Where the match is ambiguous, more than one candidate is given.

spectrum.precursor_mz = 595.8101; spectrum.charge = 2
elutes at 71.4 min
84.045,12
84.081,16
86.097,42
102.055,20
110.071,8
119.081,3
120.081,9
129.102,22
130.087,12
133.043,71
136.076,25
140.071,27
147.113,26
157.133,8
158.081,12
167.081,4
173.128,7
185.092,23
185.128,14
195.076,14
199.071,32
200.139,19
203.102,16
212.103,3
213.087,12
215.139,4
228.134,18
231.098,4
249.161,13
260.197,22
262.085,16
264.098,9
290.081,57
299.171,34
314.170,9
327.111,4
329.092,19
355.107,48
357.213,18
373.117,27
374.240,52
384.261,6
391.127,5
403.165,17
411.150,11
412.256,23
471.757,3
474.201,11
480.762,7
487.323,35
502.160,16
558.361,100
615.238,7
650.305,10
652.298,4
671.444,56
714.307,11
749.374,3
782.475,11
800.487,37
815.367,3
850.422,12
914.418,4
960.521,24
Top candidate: ETC[+57.0215]EIAINIK
Estimated confidence: secure, 99%
Modifications: carbamidomethylation on C3; Formula: C50H87N13O18S; Calculated mass: 1189.6013 Da; Mass error: +3.7 ppm; Explained intensity: 73%; Order not shown by the fragments: E1-T2
Peak annotations: Imm-E-H2O at 84.045, Imm-K-NH3 at 84.081, Imm-L/I at 86.097, a1 at 102.055, y1-H2O at 129.102, y1-NH3 at 130.087, Imm-C(cam) at 133.043, y1 at 147.113, int IA-CO at 157.133, int IA at 185.128, int IN-CO at 200.139, a2 at 203.102, b2-H2O at 213.087, int IN at 228.134, b2 at 231.098, y2 at 260.197, int TC[+57.0215] at 262.085, int C[+57.0215]E at 290.081, int AIN at 299.171, int EIA at 314.170, y3-NH3 at 357.213, b3-H2O at 373.117, y3 at 374.240, b3 at 391.127, int C[+57.0215]EI at 403.165, int IAIN at 412.256, y8-H2O^2 at 471.757, int C[+57.0215]EIA at 474.201, y8^2 at 480.762, y4 at 487.323, b4-H2O at 502.160, y5 at 558.361, b5-H2O at 615.238, y6 at 671.444, y7-H2O at 782.475, y7 at 800.487, y8 at 960.521

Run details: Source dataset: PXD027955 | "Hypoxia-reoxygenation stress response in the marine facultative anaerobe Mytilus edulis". organism=Mytilus edulis. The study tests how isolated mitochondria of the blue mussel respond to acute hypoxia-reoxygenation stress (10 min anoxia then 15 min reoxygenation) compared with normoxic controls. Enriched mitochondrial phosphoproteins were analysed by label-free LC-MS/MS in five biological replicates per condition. Sample conditions: material: digestive gland mitochondria; extract: phosphoprotein enrichment; treatment: normoxic control. The peptides result from digestion with trypsin. Run on Q Exactive.